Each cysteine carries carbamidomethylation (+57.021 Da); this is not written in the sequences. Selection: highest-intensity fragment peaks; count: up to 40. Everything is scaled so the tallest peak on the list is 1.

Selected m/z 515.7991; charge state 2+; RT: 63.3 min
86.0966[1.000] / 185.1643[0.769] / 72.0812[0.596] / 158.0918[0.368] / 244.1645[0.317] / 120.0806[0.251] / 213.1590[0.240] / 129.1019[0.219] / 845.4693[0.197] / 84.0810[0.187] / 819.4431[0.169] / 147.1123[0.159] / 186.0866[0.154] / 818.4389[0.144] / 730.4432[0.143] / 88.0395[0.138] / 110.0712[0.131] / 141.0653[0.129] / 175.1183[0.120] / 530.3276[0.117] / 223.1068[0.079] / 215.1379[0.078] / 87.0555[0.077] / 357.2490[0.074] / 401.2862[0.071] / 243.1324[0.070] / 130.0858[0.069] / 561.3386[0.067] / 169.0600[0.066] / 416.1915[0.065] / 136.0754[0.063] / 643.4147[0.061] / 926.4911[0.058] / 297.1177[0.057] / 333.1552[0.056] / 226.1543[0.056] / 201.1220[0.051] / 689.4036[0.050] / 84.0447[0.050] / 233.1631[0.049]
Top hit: VLEQGFLPK, 0.99
Molecular formula: C49H79N11O13; Monoisotopic mass: 1029.5859 Da; Precursor error: -2.2 ppm; Share of listed intensity explained: 73%; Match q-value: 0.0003; From protein: Alpha-1,3-mannosyltransferase MNN1 (MNN1, P39106); Location: 274-282; Taxon: Saccharomyces cerevisiae; Order taken from the database: V1-L2, G5-F6
Fragment ions:
147.1123  y1
244.1645  y2
357.2490  y3
561.3386  y5
689.4036  y6
818.4389  y7
213.1590  b2
129.1019  y1-H2O
130.0858  y1-NH3
226.1543  y2-H2O
185.1643  a2
158.0918  int. QG-CO
186.0866  int. QG
215.1379  int. LE-CO
243.1324  int. LE
333.1552  int. QGF
72.0812  immonium V
84.0447  immonium E-H2O
84.0810  immonium K-NH3
86.0966  immonium L/I
120.0806  immonium F

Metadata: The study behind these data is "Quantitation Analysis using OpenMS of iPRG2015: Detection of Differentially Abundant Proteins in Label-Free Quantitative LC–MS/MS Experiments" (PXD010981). Material from Saccharomyces cerevisiae was analysed. Sample details: strain: S288c (ATCC 204508); material: tryptic digest of whole cells with spiked-in protein digests; spike-in mixture: sample 1. The enzyme used for digestion was trypsin. The spectra come from Q Exactive, and fragmentation was by HCD.